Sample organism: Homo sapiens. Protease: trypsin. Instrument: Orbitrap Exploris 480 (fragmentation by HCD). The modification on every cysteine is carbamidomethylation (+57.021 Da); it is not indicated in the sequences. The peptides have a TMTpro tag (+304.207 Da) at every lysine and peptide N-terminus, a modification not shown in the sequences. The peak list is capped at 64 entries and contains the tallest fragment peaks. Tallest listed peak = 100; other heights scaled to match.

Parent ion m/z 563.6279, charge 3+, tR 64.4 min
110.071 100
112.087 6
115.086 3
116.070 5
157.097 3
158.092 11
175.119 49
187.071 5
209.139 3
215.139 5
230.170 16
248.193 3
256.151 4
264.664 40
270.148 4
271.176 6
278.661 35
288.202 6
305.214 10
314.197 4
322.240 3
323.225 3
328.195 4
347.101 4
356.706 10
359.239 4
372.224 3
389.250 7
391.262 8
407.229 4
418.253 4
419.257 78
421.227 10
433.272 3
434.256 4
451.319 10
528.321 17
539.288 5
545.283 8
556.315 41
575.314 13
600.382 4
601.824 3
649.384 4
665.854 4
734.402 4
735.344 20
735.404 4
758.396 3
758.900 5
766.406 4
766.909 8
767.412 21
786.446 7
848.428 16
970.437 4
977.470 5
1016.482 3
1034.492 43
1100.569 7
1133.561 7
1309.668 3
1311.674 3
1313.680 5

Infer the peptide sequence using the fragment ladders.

The precursor at m/z 563.6279 with charge 3+ has a neutral mass of 1687.862 Da.

From the C-terminus, the y series, with water plus one proton (19.018) as its origin:
y1 175.119: +156.101 = R
y2 288.202: +113.083 = L/I
y3 389.250: +101.048 = T
y ion 575.314: +186.064 = tentatively W, or A + D, or E + G, order unknown
y ion 735.344: +160.030 = C(+57.02)
y ion 848.428: +113.084 = L/I
y ion 977.470: +129.042 = E
y ion 1034.492: +57.022 = G
y ion 1133.561: +99.069 = V
Whole peptide (MH+) minus the last y ion: 555.31 = tentatively H + N, after taking off the terminal +304.21, order unknown

We read the b series from the N-terminus, starting from a proton (1.007):
b1 419.257: +418.250 = N with the terminal +304.21
b2 556.315: +137.058 = H

Putting the steps together: NHVGELC<gap 186.064>TLR. This is not a full sequence. L = Leu or Ile.

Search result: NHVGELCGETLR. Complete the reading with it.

GE weighs 186.064, for the gap of 186.064.
Whole peptide: calculated 1687.864 Da, measured 1687.862.

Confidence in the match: near certain, 99%
Fragment matches:
H immonium	110.071
R-NH3 immonium	112.087
int VG	157.097
y1-NH3	158.092
y1	175.119
int GE	187.071
int TL	215.139
b2-NH3^2+	270.148
y2-NH3	271.176
b2^2+	278.661
y2	288.202
cleaved tag	305.214
b3^2+	328.195
int CGE	347.101
b4^2+	356.706
y3-NH3	372.224
y3	389.250
a1	391.262
b1	419.257
b5^2+	421.227
a2	528.321
b2-NH3	539.288
b2	556.315
y5	575.314
y6	735.344
y7	848.428
y8	977.470
y9-H2O	1016.482
y9	1034.492
y10	1133.561
Probable second peptide in the scan: QRGGAEGELQALR, charge 3, m/z 563.65; its peaks: y3 359.239, y5 600.382, y7 786.446, y11 1100.569